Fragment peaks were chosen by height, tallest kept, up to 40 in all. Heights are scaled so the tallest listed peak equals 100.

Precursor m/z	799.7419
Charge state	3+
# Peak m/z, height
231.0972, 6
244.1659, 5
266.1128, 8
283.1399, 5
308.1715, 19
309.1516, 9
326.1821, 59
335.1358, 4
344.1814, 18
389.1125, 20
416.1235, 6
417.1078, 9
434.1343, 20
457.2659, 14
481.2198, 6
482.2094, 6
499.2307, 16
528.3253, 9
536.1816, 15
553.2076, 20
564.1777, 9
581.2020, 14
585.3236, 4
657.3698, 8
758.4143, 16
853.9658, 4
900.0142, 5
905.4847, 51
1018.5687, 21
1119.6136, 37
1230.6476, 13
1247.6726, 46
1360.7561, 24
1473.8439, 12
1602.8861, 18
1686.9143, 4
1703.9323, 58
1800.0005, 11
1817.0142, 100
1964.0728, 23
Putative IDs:
1. QGPC(+47.98)FLTELIQTIFTEQRPK (confidence 0.90)
PTMs: trioxidation on C4
Molecular formula: C106H169N27O34S
Monoisotopic mass: 2396.2046 Da
Error: -0.3 ppm
Explained intensity: 79%
Backbone bonds with an ion: 15 of 19
Source protein: Vitellogenin (NEMVEDRAFT_v1g205229, A7S177)
Residues: 420-439
Annotation:
internal TE 231.10
y2 244.17
b3-NH3 266.11
b3 283.14
internal LTE 344.18
b4-H2O 416.12
b4-NH3 417.11
b4 434.13
internal LTEL 457.27
y4 528.33
a5 553.21
b5-NH3 564.18
b5 581.20
y5 657.37
y6 758.41
y15-H2O++ 900.01
y7 905.48
y8 1018.57
y9 1119.61
y10-NH3 1230.65
y10 1247.67
y11 1360.76
y12 1473.84
y13 1602.89
y14-NH3 1686.91
y14 1703.93
y15-NH3 1800.00
y15 1817.01
y16 1964.07

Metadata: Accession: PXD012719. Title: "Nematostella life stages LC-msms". Material from Nematostella vectensis was analysed. Digest: trypsin. The measurements were made on Q Exactive. Fragment m/z values are singly charged equivalents where a charge could be assigned, and as recorded otherwise.